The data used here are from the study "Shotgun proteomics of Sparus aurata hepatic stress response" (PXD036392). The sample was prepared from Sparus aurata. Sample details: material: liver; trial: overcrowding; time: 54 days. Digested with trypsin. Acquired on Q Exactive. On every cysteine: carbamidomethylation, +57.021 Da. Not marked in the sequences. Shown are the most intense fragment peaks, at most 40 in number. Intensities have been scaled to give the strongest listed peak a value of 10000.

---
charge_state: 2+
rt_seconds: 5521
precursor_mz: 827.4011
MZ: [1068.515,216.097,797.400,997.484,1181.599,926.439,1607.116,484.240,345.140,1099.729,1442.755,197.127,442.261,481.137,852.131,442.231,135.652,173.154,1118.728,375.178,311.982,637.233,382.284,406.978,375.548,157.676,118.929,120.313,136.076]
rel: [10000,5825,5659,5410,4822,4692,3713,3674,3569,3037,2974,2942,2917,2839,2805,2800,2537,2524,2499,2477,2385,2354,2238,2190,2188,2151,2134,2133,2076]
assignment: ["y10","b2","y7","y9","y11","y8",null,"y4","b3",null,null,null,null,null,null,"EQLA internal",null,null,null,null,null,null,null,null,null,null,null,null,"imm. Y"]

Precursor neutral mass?
1652.788 Da, from (m/z − 1.00728) × 2.

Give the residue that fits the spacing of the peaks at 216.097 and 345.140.
The residue mass of glutamate (E) is 129.043, which matches the gap of 129.043.

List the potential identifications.
SQEQLAAELAEYSSK (prob. 99%)

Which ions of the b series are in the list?
b2 and b3.

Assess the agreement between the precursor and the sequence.
With a calculated m/z of 827.4019, the error comes to -1.0 ppm.

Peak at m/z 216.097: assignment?
The ion observed at m/z 216.097 is b2. It represents the first 2 residues (SQ), charge 1+.